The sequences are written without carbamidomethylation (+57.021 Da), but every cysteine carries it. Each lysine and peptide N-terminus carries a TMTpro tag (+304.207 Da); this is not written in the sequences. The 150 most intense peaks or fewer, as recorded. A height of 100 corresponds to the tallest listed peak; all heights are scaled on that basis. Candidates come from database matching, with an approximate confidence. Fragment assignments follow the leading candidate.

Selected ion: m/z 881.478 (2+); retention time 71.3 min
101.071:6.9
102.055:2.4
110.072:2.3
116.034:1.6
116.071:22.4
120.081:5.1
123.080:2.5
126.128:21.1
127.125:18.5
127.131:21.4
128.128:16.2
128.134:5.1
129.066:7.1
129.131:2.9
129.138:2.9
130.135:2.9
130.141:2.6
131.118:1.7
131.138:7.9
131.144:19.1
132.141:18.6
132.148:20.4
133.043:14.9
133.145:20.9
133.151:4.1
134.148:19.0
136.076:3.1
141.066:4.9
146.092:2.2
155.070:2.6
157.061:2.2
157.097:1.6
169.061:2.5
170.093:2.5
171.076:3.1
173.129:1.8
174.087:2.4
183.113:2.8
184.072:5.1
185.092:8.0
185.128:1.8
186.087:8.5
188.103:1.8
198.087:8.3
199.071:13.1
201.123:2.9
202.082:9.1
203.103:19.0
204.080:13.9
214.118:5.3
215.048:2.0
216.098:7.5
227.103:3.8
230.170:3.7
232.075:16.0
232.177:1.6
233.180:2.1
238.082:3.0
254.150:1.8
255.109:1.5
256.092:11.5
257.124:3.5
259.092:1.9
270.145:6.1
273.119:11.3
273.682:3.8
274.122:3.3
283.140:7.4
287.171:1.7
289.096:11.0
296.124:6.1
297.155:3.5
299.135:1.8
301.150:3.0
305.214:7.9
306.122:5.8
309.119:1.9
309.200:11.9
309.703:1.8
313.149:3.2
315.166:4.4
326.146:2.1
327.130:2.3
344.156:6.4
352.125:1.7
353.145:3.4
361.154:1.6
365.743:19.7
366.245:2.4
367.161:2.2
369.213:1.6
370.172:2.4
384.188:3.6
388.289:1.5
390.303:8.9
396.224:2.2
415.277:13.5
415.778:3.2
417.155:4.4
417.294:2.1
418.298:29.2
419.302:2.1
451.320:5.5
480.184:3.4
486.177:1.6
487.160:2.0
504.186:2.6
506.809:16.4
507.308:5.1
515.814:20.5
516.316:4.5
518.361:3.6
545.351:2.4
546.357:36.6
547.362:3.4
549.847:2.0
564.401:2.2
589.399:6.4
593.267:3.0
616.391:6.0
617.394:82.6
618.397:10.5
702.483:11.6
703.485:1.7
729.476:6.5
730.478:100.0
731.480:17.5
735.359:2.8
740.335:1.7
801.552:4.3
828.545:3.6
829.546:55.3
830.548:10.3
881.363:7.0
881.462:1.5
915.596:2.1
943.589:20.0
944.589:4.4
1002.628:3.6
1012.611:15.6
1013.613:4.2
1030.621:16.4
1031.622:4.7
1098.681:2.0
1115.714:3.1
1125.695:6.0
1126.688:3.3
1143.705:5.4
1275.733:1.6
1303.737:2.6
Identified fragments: immonium Q at 101.071, y1 at 116.071, tag reporter at 126.128, tag reporter at 127.125, tag reporter at 127.131, tag reporter at 128.128, tag reporter at 128.134, int AG at 129.066, tag reporter at 129.131, tag reporter at 129.138, tag reporter at 130.135, tag reporter at 130.141, tag reporter at 131.138, tag reporter at 131.144, tag reporter at 132.141, tag reporter at 132.148, immonium C(cam) at 133.043, tag reporter at 133.145, tag reporter at 133.151, tag reporter at 134.148, int SL-28 at 173.129, int NS-28 at 174.087, int SL-18 at 183.113, int NS-18 at 184.072, y2-18 at 185.092, int AL at 185.128, int GQ at 186.087, int QS-28 at 188.103, int QS-18 at 198.087, int SL at 201.123, int NS at 202.082, y2 at 203.103, int CA-28 at 204.080, int VN at 214.118, int QS at 216.098, int CA at 232.075, int GQS-18 at 255.109, int AGQ at 257.124, int GQS at 273.119, int LC at 274.122, int VNS-18 at 283.140, int CAG at 289.096, int NSL-18 at 297.155, int VNS at 301.150, cleaved tag at 305.214, y3-18 at 313.149, int NSL at 315.166, int AGQS at 344.156, int SLC at 361.154, y4-18 at 370.172, a1 at 390.303, int CAGQ at 417.155, b1 at 418.298, b1 M+1 at 419.302, a2 at 518.361, b2 at 546.357, b2 M+1 at 547.362, a3 at 589.399, b3 at 617.394, b3 M+1 at 618.397, a4 at 702.483, a4 M+1 at 703.485, b4 at 730.478, b4 M+1 at 731.480, a5 at 801.552, b5 at 829.546, b5 M+1 at 830.548, a6 at 915.596, b6 at 943.589, b6 M+1 at 944.589, a7 at 1002.628, b7-18 at 1012.611, b7-18 M+1 at 1013.613, b7 at 1030.621, b7 M+1 at 1031.622, a8 at 1115.714, b8-18 at 1125.695, b8-18 M+1 at 1126.688, b8 at 1143.705, a9 at 1275.733, b9 at 1303.737
Sequences that fit:
1. LQALVNSLCAGQSP, secure
Theoretical neutral mass: 1760.9416 Da
Matched intensity: 76%
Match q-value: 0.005
Species: Homo sapiens
Order not shown by the fragments: A10-Q12

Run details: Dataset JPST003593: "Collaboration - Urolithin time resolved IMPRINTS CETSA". Biological source: Homo sapiens. Recorded for this sample: strain: HEK293; material: cells; fraction: 2. The proteins had been digested by trypsin. Run on Q Exactive, fragmented with HCD.